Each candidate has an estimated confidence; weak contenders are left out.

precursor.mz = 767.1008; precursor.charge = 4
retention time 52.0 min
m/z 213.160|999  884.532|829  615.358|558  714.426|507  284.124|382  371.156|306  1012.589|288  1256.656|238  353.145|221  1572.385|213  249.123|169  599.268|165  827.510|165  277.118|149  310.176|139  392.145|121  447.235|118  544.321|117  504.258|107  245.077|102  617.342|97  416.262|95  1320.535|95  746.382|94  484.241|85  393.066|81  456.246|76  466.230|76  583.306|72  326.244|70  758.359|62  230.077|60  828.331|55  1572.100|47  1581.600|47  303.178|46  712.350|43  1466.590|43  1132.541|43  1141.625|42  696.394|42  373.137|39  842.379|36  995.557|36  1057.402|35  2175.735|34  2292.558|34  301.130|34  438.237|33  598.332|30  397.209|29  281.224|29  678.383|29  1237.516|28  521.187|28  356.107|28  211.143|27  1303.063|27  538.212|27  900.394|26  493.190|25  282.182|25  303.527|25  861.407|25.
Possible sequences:
- IVIPADSIDNDNDYC[Carbamidomethyl]IDRDDELGHYK - 90%
Monoisotopic mass: 3064.3720 Da
Error: +0.7 ppm
Explained intensity: 35%
Cleavages seen: 11 of 25
From protein: Putative macroglobulin/complement (A0A3Q0KJ08)
Protein positions: 663-688
Organism: Schistosoma mansoni
Precursor neutral mass: 3064.374 Da
Order not shown by the fragments: I1-V2, P4-S7, I8-D13, Y14-D17, R18-D19, Y25-K26
Annotation:
m/z 213.160|999 [b2]  884.532|829 [none]  615.358|558 [none]  714.426|507 [none]  284.124|382 [int(PAD)]  371.156|306 [int(PADS)]  1012.589|288 [none]  1256.656|238 [none]  353.145|221 [none]  1572.385|213 [none]  249.123|169 [none]  599.268|165 [int(PADSID)]  827.510|165 [none]  277.118|149 [none]  310.176|139 [y2]  392.145|121 [none]  447.235|118 [y3]  544.321|117 [none]  504.258|107 [y4]  245.077|102 [none]  617.342|97 [y5]  416.262|95 [none]  1320.535|95 [none]  746.382|94 [y6]  484.241|85 [int(PADSI)]  393.066|81 [none]  456.246|76 [none]  466.230|76 [none]  583.306|72 [none]  326.244|70 [b3]  758.359|62 [none]  230.077|60 [none]  828.331|55 [none]  1572.100|47 [none]  1581.600|47 [none]  303.178|46 [none]  712.350|43 [none]  1466.590|43 [none]  1132.541|43 [y9]  1141.625|42 [none]  696.394|42 [b7]  373.137|39 [none]  842.379|36 [y13^2]  995.557|36 [none]  1057.402|35 [none]  2175.735|34 [none]  2292.558|34 [none]  301.130|34 [none]  438.237|33 [none]  598.332|30 [none]  397.209|29 [int(IPAD)]  281.224|29 [none]  678.383|29 [b7-H2O]  1237.516|28 [none]  521.187|28 [none]  356.107|28 [none]  211.143|27 [none]  1303.063|27 [none]  538.212|27 [none]  900.394|26 [none]  493.190|25 [none]  282.182|25 [int(IPA)]  303.527|25 [none]  861.407|25 [y7].
Looks chimeric with: FEDEQGLVAQLQR [z=2] - b2 277.12, y2 303.18, b3 392.15, y3 416.26, b4 521.19, y4 544.32, y5 615.36, y6 714.43, y7 827.51, y8 884.53, y9 1012.59, y11 1256.66

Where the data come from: This sample is of Schistosoma mansoni origin. The sample was digested using trypsin.